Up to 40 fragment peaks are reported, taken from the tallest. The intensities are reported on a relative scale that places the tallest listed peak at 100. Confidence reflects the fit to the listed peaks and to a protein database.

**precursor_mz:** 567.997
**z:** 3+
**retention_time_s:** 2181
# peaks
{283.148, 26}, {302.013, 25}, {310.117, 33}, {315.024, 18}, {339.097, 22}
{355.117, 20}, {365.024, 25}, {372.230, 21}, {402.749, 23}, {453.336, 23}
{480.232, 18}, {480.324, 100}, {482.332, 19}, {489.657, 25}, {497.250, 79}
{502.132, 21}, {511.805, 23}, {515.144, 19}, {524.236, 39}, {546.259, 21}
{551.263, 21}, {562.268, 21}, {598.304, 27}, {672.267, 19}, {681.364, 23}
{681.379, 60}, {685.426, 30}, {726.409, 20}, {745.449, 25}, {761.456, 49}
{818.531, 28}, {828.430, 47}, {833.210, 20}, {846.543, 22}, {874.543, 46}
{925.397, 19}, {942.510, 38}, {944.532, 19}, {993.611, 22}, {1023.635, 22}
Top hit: RPLIPPSIFIAHQGR - 90%
Molecular formula: C79H128N24O18
Calculated monoisotopic mass: 1700.9838 Da
Intensity explained: 39%
Measured neutral mass: 1700.969 Da
Stretches of unproven order: R1-I4, P5-S7, I10-A11, H12-R15
Peak labels:
372.23  b7-H2O++
480.23  y4-NH3+
480.32  b4+
497.25  y4+
551.26  y5-NH3+
681.38  y6+
761.46  b7+
828.43  y7+
846.54  a8+
874.54  b8+

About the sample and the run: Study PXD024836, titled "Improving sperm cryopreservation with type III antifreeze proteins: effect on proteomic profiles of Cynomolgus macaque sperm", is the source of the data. The sample: organism: Macaca fascicularis; material: sperm. The peptides come from proteins digested with trypsin. Instrument for these spectra: timsTOF Pro.